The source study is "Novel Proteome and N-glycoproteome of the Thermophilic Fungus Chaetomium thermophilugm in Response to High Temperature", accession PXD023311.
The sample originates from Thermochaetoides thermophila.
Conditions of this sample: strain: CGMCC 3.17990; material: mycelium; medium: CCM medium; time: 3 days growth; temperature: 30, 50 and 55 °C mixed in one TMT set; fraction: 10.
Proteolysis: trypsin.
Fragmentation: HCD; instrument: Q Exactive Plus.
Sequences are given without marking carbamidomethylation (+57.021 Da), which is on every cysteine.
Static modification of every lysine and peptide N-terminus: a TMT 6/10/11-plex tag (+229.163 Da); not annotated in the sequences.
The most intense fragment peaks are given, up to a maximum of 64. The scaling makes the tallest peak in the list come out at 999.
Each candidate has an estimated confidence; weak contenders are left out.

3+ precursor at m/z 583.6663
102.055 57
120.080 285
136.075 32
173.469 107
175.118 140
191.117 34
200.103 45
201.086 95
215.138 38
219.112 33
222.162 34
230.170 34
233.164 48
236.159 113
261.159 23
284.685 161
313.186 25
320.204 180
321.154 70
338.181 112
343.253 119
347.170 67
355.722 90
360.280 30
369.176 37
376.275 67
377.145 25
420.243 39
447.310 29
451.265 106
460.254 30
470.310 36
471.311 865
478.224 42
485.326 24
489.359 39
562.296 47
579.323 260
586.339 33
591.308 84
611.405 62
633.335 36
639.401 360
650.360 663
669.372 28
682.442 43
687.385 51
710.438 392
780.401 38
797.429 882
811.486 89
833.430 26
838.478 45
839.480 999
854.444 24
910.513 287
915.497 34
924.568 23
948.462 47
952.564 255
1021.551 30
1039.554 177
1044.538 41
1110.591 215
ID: IQPAAELFAQIYR
Estimated confidence: 99%
Other contenders: none found
PTMs: only the fixed ones | Chemical formula: C79[13C]4H130N19[15N]O21 | Explained intensity: 83% | Bonds covered: 11 of 12 | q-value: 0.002 | Cleavage: one end was not made by the enzyme
Interpreted peaks: 102.055 [immonium E], 120.080 [immonium F], 136.075 [immonium Y], 175.118 [y1], 191.117 [internal FA-CO], 200.103 [internal AQ], 201.086 [internal AE], 219.112 [internal FA], 230.170 [whole tag], 233.164 [internal LF-CO], 261.159 [internal LF], 313.186 [internal AQI], 321.154 [y2-NH3], 338.181 [y2], 343.253 [b1], 347.170 [internal FAQ], 369.176 [internal PAAE], 451.265 [y3], 460.254 [internal LFAQ], 471.311 [b2], 562.296 [y4-NH3], 579.323 [y4], 611.405 [a4], 633.335 [y5-NH3], 639.401 [b4], 650.360 [y5], 682.442 [a5], 710.438 [b5], 780.401 [y6-NH3], 797.429 [y6], 811.486 [a6], 839.480 [b6], 910.513 [y7], 924.568 [a7], 952.564 [b7], 1021.551 [y8-H2O], 1039.554 [y8], 1110.591 [y9]